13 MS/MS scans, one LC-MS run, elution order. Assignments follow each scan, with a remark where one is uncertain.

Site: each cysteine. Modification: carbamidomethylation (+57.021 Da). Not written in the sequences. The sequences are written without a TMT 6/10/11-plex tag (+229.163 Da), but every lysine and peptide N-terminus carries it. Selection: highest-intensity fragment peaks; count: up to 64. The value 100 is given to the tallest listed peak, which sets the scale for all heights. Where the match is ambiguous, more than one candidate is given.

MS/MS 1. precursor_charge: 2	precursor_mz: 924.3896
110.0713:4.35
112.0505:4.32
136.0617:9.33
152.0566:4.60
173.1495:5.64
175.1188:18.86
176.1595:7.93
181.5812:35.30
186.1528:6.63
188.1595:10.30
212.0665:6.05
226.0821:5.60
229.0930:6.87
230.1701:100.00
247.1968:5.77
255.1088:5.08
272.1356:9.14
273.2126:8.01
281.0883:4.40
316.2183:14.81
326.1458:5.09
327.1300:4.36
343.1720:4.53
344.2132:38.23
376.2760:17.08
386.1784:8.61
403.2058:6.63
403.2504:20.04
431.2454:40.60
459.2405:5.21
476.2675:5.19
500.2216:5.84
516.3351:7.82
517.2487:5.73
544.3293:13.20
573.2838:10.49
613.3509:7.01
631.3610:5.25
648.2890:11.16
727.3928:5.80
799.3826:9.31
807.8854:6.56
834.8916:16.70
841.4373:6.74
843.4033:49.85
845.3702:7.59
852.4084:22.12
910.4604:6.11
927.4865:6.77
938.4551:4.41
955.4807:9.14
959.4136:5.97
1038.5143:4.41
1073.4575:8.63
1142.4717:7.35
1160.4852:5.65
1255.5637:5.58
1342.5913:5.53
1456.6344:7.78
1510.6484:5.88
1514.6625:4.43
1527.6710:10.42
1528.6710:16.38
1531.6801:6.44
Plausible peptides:
1. NSIS[Phospho]NNNM[Oxidation]MNNNR (probable, 90%)
2. NSIS[Phospho]NNNMM[Oxidation]NNNR (unlikely, 5%)
Positional isomers that this scan does not fully resolve.
Fragment assignments under the best match: y1 175.1188, cleaved tag 230.1701, y2-NH3 272.1356, a1 316.2183, b1 344.2132, y3-NH3 386.1784, y3 403.2058, a2 403.2504, b2 431.2454, y4-NH3 500.2216, a3 516.3351, y4 517.2487, b3 544.3293, b4-H3PO4 613.3509, y5 648.2890, b5-H3PO4 727.3928, b6-H3PO4 841.4373, y7-CH4SO 845.3702, b7-H3PO4 955.4807, y8-CH4SO 959.4136, y9-CH4SO 1073.4575

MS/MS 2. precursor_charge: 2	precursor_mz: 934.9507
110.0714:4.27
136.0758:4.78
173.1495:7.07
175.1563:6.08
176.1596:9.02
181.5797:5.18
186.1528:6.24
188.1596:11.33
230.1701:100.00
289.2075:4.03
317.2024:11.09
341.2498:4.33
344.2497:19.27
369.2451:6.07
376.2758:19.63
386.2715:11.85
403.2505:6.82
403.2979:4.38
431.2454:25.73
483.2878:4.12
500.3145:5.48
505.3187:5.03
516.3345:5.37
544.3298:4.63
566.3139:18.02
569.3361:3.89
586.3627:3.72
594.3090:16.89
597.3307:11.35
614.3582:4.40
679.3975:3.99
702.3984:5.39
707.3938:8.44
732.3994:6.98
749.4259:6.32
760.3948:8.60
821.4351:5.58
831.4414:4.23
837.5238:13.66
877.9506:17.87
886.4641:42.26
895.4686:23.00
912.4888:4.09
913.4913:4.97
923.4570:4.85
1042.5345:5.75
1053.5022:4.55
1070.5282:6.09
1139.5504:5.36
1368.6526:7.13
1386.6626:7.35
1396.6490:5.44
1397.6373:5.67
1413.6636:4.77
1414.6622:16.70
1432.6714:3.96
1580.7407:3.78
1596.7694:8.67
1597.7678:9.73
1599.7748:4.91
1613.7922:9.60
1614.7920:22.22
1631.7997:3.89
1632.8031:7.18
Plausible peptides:
1. RNNYYES[Phospho]QEK (probable, 90%)
Fragment assignments: imm. Y 136.0758, cleaved tag 230.1701, y1 376.2758, b1 386.2715, b2-NH3 483.2878, b2 500.3145, y2 505.3187, a3 586.3627, b3-NH3 597.3307, b3 614.3582, y4-H3PO4 702.3984, b4-NH3 760.3948, y5-H3PO4 831.4414, b5-NH3 923.4570

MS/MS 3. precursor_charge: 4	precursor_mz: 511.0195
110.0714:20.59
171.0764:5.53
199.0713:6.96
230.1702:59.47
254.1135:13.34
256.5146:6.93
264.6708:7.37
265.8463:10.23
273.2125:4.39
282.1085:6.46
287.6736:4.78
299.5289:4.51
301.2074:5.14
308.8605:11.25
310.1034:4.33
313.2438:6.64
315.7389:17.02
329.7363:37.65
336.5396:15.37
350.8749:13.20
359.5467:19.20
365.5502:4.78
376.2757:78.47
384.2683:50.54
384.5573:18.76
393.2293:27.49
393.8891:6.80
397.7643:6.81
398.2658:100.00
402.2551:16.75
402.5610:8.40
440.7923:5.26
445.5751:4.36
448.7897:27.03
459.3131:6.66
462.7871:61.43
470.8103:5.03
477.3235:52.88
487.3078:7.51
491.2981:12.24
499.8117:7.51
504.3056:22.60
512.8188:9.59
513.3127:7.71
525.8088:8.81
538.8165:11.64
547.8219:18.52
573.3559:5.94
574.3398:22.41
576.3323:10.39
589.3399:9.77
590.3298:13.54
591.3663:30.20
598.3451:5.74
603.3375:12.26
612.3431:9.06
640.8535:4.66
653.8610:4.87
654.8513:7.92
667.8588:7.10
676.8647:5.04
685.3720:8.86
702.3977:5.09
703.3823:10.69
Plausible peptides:
1. AKHET[Phospho]SEENTK (likely, 65%)
2. AKHETS[Phospho]EENTK (unlikely, 35%)
Positional isomers that this scan does not fully resolve.
Fragment assignments under the best match: imm. H 110.0714, cleaved tag 230.1702, b3 3+ 265.8463, a1 273.2125, y3-NH3 2+ 287.6736, b1 301.2074, b4 3+ 308.8605, b2 2+ 329.7363, y1 376.2757, b3 2+ 398.2658, y2-H2O 459.3131, b4 2+ 462.7871, y2 477.3235, b5-H3PO4 2+ 504.3056, b6-H3PO4 2+ 547.8219, y3-H2O 573.3559, y3-NH3 574.3398, y3 591.3663, b7-H3PO4 2+ 612.3431, b8-H3PO4 2+ 676.8647, y4-H2O 702.3977, y4-NH3 703.3823

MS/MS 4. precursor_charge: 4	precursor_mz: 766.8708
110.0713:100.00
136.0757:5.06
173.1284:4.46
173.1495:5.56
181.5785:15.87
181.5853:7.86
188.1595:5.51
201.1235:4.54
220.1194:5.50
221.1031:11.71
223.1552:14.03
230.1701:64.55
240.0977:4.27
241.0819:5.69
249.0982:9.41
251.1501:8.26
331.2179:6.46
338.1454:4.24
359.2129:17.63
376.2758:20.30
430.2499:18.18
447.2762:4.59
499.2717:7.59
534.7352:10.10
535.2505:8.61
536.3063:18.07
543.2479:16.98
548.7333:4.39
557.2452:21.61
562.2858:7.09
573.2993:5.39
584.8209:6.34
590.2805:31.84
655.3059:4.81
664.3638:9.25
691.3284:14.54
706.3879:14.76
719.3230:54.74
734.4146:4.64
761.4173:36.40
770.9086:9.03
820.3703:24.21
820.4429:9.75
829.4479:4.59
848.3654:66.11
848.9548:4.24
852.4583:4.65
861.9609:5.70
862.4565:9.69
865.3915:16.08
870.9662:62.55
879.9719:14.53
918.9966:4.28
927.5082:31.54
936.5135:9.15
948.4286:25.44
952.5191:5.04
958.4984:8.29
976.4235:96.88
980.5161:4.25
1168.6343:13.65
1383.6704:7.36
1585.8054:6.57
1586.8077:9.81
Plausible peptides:
1. EACEEQHITVESRPLS[Phospho]QPQCK (confident, 98%)
Fragment assignments: imm. H 110.0713, internal TV-CO 173.1284, internal TV 201.1235, internal HI-CO 223.1552, cleaved tag 230.1701, internal HI 251.1501, a1 331.2179, b1 359.2129, y1 376.2758, b2 430.2499, y2 536.3063, b7-NH3 2+ 548.7333, b7 2+ 557.2452, a3 562.2858, y8-H3PO4 2+ 584.8209, b3 590.2805, b9-H2O 2+ 655.3059, y3 664.3638, a4 691.3284, y10-H3PO4 2+ 706.3879, b4 719.3230, y4 761.4173, y11-H3PO4 2+ 770.9086, a5 820.3703, y12-H3PO4 2+ 820.4429, b5 848.3654, y13-H3PO4 2+ 870.9662, y14-H3PO4 2+ 927.5082, a6 948.4286, y6-H3PO4 958.4984, b6 976.4235, y8-H3PO4 1168.6343

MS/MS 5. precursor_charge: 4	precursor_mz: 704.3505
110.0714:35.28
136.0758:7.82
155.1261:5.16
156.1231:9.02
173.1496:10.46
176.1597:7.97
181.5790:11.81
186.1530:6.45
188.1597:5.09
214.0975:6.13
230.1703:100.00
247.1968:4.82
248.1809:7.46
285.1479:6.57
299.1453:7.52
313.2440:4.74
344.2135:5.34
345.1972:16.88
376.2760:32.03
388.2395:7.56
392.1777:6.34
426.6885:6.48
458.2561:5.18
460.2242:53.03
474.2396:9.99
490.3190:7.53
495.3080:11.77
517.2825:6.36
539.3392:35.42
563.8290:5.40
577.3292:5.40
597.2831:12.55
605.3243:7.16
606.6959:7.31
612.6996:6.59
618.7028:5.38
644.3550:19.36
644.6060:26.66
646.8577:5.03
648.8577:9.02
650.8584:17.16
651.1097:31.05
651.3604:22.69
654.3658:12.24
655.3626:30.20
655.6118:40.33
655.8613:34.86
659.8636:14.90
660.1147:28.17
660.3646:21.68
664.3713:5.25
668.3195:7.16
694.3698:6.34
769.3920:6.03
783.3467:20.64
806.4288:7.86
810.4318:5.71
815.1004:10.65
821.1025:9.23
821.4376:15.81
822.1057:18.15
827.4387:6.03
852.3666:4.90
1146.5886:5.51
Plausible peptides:
1. DDHADS[Phospho]VT[Phospho]TKKDDYK (possible, 55%)
2. DDHADS[Phospho]VTT[Phospho]KKDDYK (possible, 40%)
Positional isomers that this scan does not fully resolve.
Fragment assignments under the best match: imm. H 110.0714, imm. Y 136.0758, cleaved tag 230.1703, b3 2+ 299.1453, b1 345.1972, y1 376.2760, b5 2+ 392.1777, b6-H3PO4 2+ 426.6885, b2 460.2242, y6 3+ 495.3080, y2 539.3392, y5 2+ 563.8290, b3 597.2831, y3 654.3658, b4 668.3195, y4 769.3920, b5 783.3467, b6-H3PO4 852.3666

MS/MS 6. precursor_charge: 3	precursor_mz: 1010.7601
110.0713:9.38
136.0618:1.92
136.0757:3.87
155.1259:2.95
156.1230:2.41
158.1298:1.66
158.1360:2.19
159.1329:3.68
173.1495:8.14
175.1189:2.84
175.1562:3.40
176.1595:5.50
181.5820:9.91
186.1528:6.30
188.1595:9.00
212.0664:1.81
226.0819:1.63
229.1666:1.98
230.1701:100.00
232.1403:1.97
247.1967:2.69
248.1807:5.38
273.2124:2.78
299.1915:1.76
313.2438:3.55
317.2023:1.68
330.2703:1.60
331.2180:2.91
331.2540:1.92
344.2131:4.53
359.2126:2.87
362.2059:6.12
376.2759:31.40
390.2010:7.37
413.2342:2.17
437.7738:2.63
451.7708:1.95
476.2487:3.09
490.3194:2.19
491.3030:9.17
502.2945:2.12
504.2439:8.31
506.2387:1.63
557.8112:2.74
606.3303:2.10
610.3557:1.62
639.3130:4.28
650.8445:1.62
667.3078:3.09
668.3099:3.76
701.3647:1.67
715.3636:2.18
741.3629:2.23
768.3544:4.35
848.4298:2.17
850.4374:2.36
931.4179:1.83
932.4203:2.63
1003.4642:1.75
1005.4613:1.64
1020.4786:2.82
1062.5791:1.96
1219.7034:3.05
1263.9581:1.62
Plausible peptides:
1. CNYTYAS[Phospho]SDS[Phospho]KDGDNQDDK (unlikely, 30%)
2. CNYTYAS[Phospho]S[Phospho]DSKDGDNQDDK (unlikely, 30%)
3. CNYTYASS[Phospho]DS[Phospho]KDGDNQDDK (unlikely, 25%)
Positional isomers that this scan does not fully resolve.
Fragment assignments under the best match: imm. Y 136.0757, cleaved tag 230.1701, a1 362.2059, y1 376.2759, b1 390.2010, a2 476.2487, y2 491.3030, b2 504.2439, y3 606.3303, a3 639.3130, b3 667.3078, b4 768.3544, y5 848.4298, b5 931.4179, y7 1020.4786

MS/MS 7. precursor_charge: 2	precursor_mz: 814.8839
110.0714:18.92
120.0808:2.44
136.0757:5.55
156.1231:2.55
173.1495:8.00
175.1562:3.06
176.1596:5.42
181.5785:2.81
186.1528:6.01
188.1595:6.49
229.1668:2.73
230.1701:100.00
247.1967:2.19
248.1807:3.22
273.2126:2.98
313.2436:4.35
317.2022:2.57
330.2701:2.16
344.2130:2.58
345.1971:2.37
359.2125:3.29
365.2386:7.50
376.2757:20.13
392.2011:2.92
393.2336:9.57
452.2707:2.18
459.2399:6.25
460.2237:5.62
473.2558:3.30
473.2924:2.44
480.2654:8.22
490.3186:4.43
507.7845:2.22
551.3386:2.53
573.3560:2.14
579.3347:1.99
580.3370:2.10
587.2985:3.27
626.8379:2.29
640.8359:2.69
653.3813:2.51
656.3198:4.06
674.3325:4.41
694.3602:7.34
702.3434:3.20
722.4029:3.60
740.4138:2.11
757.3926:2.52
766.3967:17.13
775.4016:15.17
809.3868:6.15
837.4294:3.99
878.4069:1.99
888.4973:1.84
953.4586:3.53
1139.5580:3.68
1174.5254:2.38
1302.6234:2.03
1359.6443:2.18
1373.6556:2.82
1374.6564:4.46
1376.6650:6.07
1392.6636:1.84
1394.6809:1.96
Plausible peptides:
1. YSVDDS[Phospho]YNK (confident, 99%)
Fragment assignments: imm. Y 136.0757, cleaved tag 230.1701, a1 365.2386, y1 376.2757, b1 393.2336, a2 452.2707, y2-NH3 473.2924, b2 480.2654, y2 490.3186, a3 551.3386, b3 579.3347, y3 653.3813, b4 694.3602, y4-H3PO4 722.4029, b5 809.3868, y5-H3PO4 837.4294, b6-H3PO4 878.4069

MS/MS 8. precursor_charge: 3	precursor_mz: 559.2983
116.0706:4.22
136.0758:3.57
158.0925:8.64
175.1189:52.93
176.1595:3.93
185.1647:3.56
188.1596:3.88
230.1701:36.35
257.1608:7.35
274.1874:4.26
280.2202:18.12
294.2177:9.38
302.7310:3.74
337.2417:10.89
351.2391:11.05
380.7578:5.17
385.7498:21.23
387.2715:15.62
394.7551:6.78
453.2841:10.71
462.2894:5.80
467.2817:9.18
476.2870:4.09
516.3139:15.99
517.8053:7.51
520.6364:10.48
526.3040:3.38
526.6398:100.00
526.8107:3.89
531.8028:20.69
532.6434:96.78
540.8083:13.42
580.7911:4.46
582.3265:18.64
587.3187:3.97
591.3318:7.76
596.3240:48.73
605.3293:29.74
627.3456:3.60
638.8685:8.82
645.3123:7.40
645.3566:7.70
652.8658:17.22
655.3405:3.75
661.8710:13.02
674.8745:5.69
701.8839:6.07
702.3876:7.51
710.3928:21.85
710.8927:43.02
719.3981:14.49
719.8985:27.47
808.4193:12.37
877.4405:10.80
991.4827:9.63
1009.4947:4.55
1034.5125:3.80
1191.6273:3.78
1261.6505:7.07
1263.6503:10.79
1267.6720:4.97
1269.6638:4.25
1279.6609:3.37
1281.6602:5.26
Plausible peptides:
1. KNS[Phospho]YEELVR (confident, 99%)
Fragment assignments: imm. Y 136.0758, y1-NH3 158.0925, y1 175.1189, cleaved tag 230.1701, y2-NH3 257.1608, y2 274.1874, b1 2+ 294.2177, b2 2+ 351.2391, b3-H3PO4 2+ 385.7498, y3 387.2715, b4-H3PO4 2+ 467.2817, y4 516.3139, precursor-H3PO4 3+ 526.6398, b5-H3PO4 2+ 531.8028, b5 2+ 580.7911, b6-H3PO4 2+ 596.3240, y5-H2O 627.3456, b6 2+ 645.3123, y5 645.3566, b7-H3PO4 2+ 652.8658, y6 808.4193, y7-H3PO4 877.4405, y8-H3PO4 991.4827

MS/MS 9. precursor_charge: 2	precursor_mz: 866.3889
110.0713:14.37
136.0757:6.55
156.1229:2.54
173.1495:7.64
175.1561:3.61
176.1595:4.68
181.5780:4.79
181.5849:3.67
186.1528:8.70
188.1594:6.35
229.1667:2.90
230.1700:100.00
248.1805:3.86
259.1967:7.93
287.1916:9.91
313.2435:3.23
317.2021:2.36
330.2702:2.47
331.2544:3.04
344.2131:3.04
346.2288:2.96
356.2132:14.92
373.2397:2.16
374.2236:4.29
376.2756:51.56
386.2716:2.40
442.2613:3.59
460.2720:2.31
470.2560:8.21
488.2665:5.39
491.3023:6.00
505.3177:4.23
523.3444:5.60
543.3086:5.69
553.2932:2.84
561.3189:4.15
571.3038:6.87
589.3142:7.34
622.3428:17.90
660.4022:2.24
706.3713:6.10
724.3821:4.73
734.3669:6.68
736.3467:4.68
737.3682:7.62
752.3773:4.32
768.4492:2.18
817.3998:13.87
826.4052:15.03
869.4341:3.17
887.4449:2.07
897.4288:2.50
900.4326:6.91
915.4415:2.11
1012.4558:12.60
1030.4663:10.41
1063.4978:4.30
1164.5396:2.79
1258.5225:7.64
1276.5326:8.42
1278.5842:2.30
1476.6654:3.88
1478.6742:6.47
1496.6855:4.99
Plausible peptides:
1. GS[Phospho]NTYYDMDK (possible, 55%)
2. GSNT[Phospho]YYDMDK (possible, 45%)
Positional isomers that this scan does not fully resolve.
Fragment assignments under the best match: imm. Y 136.0757, cleaved tag 230.1700, a1 259.1967, b1 287.1916, b2-H3PO4 356.2132, y1 376.2756, b3-H3PO4 470.2560, y2 491.3023, b4-H3PO4 571.3038, y3 622.3428, b5-H3PO4 734.3669, y4 737.3682, precursor-H3PO4 2+ 817.3998, b6-H3PO4 897.4288, y5 900.4326, b7-H3PO4 1012.4558, y6 1063.4978, y7 1164.5396, b9-H3PO4 1258.5225, y8 1278.5842

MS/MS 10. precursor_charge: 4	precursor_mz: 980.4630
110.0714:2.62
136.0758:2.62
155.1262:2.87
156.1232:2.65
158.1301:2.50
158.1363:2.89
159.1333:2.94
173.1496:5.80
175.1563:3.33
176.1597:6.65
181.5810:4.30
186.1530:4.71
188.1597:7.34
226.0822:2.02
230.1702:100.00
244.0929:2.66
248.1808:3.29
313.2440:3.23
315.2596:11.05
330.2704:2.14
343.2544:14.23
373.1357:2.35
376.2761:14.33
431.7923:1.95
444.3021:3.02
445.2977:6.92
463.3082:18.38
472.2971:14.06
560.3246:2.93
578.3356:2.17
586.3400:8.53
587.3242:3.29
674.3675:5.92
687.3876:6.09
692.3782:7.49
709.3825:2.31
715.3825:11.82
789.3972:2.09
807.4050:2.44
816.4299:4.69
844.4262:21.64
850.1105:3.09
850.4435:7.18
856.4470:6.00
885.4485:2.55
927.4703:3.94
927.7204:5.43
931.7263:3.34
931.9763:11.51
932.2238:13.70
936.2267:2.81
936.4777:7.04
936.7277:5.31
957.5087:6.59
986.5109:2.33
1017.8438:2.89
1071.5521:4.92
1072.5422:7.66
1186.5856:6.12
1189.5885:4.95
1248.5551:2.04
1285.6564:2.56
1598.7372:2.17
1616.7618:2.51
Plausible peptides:
1. IENEELNNVES[Phospho]DKYKS[Phospho]ENEDNDSK (possible, 60%)
2. IENEELNNVESDKY[Phospho]KS[Phospho]ENEDNDSK (unlikely, 30%)
3. IENEELNNVES[Phospho]DKY[Phospho]KSENEDNDSK (unlikely, 10%)
Positional isomers that this scan does not fully resolve.
Fragment assignments under the best match: imm. Y 136.0758, cleaved tag 230.1702, a1 315.2596, b1 343.2544, internal ENE 373.1357, y1 376.2761, a2 444.3021, y2-H2O 445.2977, y2 463.3082, b2 472.2971, y3-H2O 560.3246, y3 578.3356, b3 586.3400, y4-H2O 674.3675, a4 687.3876, y4 692.3782, b4 715.3825, y5-H2O 789.3972, y5 807.4050, a5 816.4299, b5 844.4262, b6 957.5087, b7 1071.5521, y9-H3PO4 1248.5551

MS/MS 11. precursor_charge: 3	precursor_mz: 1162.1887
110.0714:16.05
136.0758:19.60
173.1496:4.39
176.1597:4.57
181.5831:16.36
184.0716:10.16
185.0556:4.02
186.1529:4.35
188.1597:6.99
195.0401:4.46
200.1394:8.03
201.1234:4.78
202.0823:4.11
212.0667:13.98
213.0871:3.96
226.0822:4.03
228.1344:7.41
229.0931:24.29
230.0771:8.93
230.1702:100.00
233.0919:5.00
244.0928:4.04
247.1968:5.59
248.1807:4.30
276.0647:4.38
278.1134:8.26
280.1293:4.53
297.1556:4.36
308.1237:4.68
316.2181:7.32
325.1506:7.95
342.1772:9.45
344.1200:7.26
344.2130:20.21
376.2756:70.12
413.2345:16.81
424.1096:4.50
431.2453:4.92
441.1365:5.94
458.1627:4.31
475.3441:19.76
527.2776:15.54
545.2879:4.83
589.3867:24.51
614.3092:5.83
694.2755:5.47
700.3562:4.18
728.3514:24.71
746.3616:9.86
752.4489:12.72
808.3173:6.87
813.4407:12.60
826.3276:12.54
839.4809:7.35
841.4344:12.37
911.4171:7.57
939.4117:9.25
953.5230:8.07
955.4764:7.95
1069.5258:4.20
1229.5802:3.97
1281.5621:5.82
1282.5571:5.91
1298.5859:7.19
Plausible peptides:
1. NS[Phospho]NSNINNNDINNIYNECDNSYNVK (possible, 60%)
2. NSNS[Phospho]NINNNDINNIYNECDNSYNVK (possible, 40%)
Positional isomers that this scan does not fully resolve.
Fragment assignments under the best match: imm. Y 136.0758, internal NS-H2O 184.0716, internal NI-CO 200.1394, internal NS 202.0823, internal NE-H2O 226.0822, internal NI 228.1344, internal NN 229.0931, internal ND 230.0771, cleaved tag 230.1702, internal NE 244.0928, internal CD 276.0647, internal YN 278.1134, a1 316.2181, internal NIN 342.1772, internal NND 344.1200, b1 344.2130, y1 376.2756, b2-H3PO4 413.2345, internal NNND 458.1627, y2 475.3441, b3-H3PO4 527.2776, y3 589.3867, b4-H3PO4 614.3092, b4-H2O 694.2755, b5-H3PO4 728.3514, y4 752.4489, b5-H2O 808.3173, b5 826.3276, y5 839.4809, b6-H3PO4 841.4344, a6 911.4171, b6 939.4117, y6 953.5230, b7-H3PO4 955.4764, b8-H3PO4 1069.5258, b10-H3PO4 1298.5859

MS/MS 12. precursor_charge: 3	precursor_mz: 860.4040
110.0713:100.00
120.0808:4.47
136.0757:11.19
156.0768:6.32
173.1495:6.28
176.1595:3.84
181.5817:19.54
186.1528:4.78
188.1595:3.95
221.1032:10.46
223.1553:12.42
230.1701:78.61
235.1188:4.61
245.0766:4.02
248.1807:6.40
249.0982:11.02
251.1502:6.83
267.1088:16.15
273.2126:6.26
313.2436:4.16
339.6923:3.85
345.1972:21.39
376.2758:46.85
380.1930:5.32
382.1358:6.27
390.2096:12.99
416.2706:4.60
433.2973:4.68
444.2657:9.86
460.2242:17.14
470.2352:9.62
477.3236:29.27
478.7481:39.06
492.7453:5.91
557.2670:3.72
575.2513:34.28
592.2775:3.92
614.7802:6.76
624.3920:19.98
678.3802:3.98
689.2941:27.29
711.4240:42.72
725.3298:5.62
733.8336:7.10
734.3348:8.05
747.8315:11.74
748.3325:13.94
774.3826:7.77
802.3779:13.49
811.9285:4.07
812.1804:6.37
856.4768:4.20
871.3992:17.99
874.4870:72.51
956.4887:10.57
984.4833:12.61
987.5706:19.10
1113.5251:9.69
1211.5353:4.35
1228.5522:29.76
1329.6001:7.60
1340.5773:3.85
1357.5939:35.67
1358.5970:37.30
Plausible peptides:
1. DDDNIS[Phospho]IEDEHIYSFTK (confident, 99%)
Fragment assignments: imm. H 110.0713, imm. F 120.0808, imm. Y 136.0757, internal HI-CO 223.1553, cleaved tag 230.1701, internal ED 245.0766, internal EH-H2O 249.0982, internal HI 251.1502, internal EH 267.1088, b1 345.1972, y1 376.2758, internal EHI 380.1930, internal DEH 382.1358, b2 460.2242, y2 477.3236, b3 575.2513, y3 624.3920, b4 689.2941, y4 711.4240, b11-H3PO4 2+ 747.8315, b11-H3PO4 2+ isotope 748.3325, a5 774.3826, b5 802.3779, y5-H2O 856.4768, b6-H3PO4 871.3992, y5 874.4870, b7-H3PO4 984.4833, y6 987.5706, b8-H3PO4 1113.5251, b9-H3PO4 1228.5522, b10-H3PO4 1357.5939, b10-H3PO4 isotope 1358.5970

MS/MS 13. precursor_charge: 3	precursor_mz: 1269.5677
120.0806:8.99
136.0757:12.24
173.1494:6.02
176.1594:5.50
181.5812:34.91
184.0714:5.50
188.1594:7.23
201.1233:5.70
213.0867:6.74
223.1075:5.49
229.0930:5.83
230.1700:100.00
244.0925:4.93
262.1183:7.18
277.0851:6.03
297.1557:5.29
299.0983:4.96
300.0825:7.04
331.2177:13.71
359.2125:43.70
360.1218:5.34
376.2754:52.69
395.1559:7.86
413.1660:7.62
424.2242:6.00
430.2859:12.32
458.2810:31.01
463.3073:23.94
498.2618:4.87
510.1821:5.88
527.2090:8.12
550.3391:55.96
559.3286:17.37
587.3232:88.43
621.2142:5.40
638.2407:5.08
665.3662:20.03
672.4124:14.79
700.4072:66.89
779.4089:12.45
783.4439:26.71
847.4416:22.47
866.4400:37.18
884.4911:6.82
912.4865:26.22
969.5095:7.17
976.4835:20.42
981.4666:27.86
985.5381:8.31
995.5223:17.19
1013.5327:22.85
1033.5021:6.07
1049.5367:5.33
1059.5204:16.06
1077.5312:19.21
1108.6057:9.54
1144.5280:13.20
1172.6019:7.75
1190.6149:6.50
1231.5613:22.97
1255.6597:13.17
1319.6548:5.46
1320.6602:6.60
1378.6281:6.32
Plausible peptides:
1. EVELM[Oxidation]ETIENLS[Phospho]DDIGSNNFSYDSNDSSK (possible, 60%)
2. EVELM[Oxidation]ETIENLSDDIGS[Phospho]NNFSYDSNDSSK (possible, 40%)
Positional isomers that this scan does not fully resolve.
Fragment assignments under the best match: imm. F 120.0806, imm. Y 136.0757, internal NN 229.0930, cleaved tag 230.1700, internal EN 244.0925, internal NF 262.1183, internal M[Oxidation]E 277.0851, a1 331.2177, b1 359.2125, y1 376.2754, a2 430.2859, b2 458.2810, y2 463.3073, y3 550.3391, a3 559.3286, b3 587.3232, y4 665.3662, a4 672.4124, b4 700.4072, y5 779.4089, b5-CH4SO 783.4439, b5 847.4416, y6 866.4400, b6-CH4SO 912.4865, b6 976.4835, y7 981.4666, b7-CH4SO 1013.5327, a7 1049.5367, b7-H2O 1059.5204, b7 1077.5312, y8 1144.5280, b8-H2O 1172.6019, b8 1190.6149, y9 1231.5613, b9-CH4SO 1255.6597, b9 1319.6548, b9 isotope 1320.6602, y10 1378.6281

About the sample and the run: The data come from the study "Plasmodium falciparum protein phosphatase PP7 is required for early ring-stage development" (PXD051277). Sample source (organism): Plasmodium falciparum 3D7. Recorded for this sample: strain: 3D7 DiCre PP7-HA:loxP; material: schizonts (saponin-lysed parasite pellet); medium: RPMI 1640 with Albumax II in human erythrocytes; extract: SMOAC phosphopeptide enrichment, basic reversed-phase fractionation; tmt channels: vehicle (DMSO) vs rapamycin-induced PP7 disruption, 5 each; fraction: fraction 4. Proteolysis: trypsin. Spectra were recorded on Orbitrap Eclipse using HCD fragmentation.